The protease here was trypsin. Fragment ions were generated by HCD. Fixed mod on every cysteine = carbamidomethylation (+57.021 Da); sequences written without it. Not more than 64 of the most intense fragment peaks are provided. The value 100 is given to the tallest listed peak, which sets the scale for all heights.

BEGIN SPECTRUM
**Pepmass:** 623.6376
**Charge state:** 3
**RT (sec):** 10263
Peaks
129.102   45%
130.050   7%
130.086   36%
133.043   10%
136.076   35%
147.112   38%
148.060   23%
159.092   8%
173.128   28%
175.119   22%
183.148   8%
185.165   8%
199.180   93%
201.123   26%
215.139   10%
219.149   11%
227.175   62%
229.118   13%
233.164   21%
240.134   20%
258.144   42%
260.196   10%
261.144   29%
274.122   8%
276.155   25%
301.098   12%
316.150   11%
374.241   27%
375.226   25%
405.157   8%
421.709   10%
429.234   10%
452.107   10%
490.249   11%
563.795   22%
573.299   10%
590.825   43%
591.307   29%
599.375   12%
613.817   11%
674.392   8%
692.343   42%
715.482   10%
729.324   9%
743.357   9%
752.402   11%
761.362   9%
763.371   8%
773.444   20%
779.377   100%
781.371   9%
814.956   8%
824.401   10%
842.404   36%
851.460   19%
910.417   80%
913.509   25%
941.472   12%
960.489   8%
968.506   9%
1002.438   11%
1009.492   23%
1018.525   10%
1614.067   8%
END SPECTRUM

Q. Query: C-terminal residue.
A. It is lysine (K).

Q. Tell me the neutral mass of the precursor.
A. 1867.891 Da. Working: subtract the proton mass 1.00728 from the m/z, then multiply by 3.

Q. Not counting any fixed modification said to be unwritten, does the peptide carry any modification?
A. No, nothing to report.

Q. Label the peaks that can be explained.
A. {"y1 +K": 147.11, "y2 +E": 276.16, "y3 +V": 375.23, "y4 +D": 490.25, "y6 +TT": 692.34, "y7 +S": 779.38, "y8 +M": 910.42, "y9 +V": 1009.49, "b2 +LL": 227.18, "b4 +SD": 429.23, "y1-H2O": 129.10, "y1-NH3": 130.09, "y2-H2O": 258.14, "y7-H2O": 761.36, "b8-H2O": 842.40, "b9-H2O": 941.47, "a2": 199.18, "internal LS-CO": 173.13, "internal LS": 201.12, "internal DL": 229.12, "internal LC": 274.12, "internal LSD": 316.15, "imm. C(cam)": 133.04}

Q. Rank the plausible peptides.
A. LLSDLCGTVMSTTDVEK (very high, 99%)

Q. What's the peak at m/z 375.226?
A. Peak at m/z 375.226, assigned y3: the last 3 residues (VEK), charge 1+.

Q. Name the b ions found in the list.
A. b2 and b4.

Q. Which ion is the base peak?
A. mz=779.377; ion=y7; description=the last 7 residues (STTDVEK), charge 1+

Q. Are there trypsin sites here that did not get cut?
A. Count: 0.